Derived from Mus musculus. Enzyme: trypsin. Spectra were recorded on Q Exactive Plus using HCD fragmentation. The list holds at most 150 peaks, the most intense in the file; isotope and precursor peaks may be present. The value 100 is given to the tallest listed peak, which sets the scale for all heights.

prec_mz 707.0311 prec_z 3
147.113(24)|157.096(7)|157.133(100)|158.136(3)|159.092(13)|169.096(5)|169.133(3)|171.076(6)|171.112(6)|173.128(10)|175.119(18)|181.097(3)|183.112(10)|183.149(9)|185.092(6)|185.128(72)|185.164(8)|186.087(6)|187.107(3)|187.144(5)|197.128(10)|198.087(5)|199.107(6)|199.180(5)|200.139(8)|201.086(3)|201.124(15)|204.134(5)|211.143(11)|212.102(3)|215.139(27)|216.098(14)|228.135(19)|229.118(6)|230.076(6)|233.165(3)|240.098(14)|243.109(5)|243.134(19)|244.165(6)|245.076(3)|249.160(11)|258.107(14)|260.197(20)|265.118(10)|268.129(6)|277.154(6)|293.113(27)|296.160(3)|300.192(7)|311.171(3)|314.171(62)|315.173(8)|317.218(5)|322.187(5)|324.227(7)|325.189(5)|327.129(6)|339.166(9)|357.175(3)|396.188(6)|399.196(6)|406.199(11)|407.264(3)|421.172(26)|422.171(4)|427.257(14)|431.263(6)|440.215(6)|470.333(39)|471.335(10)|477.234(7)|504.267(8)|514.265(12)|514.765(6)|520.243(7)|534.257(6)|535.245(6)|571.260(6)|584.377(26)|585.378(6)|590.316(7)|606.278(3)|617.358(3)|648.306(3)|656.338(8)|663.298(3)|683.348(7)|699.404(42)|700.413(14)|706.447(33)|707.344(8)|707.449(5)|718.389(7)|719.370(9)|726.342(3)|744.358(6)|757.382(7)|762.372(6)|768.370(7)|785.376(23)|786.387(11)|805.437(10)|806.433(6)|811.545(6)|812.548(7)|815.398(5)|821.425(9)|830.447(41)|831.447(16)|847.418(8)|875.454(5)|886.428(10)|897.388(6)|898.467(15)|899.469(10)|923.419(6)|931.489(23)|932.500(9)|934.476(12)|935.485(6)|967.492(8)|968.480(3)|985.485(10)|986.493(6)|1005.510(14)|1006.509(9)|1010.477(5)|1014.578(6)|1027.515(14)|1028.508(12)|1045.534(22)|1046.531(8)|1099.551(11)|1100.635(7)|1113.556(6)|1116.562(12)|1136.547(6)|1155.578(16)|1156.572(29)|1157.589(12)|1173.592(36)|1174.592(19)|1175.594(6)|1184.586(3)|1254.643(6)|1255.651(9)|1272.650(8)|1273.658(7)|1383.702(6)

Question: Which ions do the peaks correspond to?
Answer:
y1 +K	147.113
y2 +L	260.197
y3 2+ +L	187.144
y4 +P	470.333
y5 +N	584.377
y6 +D	699.404
y7 +M	830.447
y8 +T	931.489
y9 +N	1045.534
y10 +A	1116.562
y11 +G	1173.592
y12 +V	1272.650
y18 3+	683.348
b2 +AI	185.128
b3 +E	314.171
b4 +I	427.257
b5 +Y	590.316
b7 +EQ	847.418
y9-H2O	1027.515
y9-H2O 2+	514.265
y10-NH3	1099.551
y11-H2O	1155.578
y11-NH3	1156.572
y12-H2O	1254.643
y13-NH3	1383.702
b3-H2O	296.160
a2	157.133
internal VG	157.096
internal PL-CO	183.149
internal AN	186.087
internal NT-H2O	198.087
internal QV-CO	200.139
internal PL	211.143
internal NP	212.102
internal IE-CO	215.139
internal NT	216.098
internal QV	228.135
internal DN	230.076
internal EQ-H2O	240.098
internal GAN	243.109
internal IE	243.134
internal IY-CO	249.160
internal EQ	258.107
internal YE-CO	265.118
internal IY	277.154
internal YE	293.113
internal PLL	324.227
internal NPL	325.189
internal DNP	327.129
internal EQV-H2O	339.166
internal EQV	357.175
internal EIY	406.199
internal YEQ	421.172
internal DNPL	440.215
internal YEQV	520.243
internal IYEQ	534.257
a2 M+1	158.136
b3 M+1	315.173
y4 M+1	471.335
y9-H2O 2+ M+1	514.765
y5 M+1	585.378
y6 M+1	700.413
y7 M+1	831.447
y8 M+1	932.500
y9 M+1	1046.531
y11 M+1	1174.592
y11 M+2	1175.594
y12-H2O M+1	1255.651
y12 M+1	1273.658

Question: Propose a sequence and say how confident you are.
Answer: AIEIYEQVGANTMDNPLLK
Posterior probability: 99%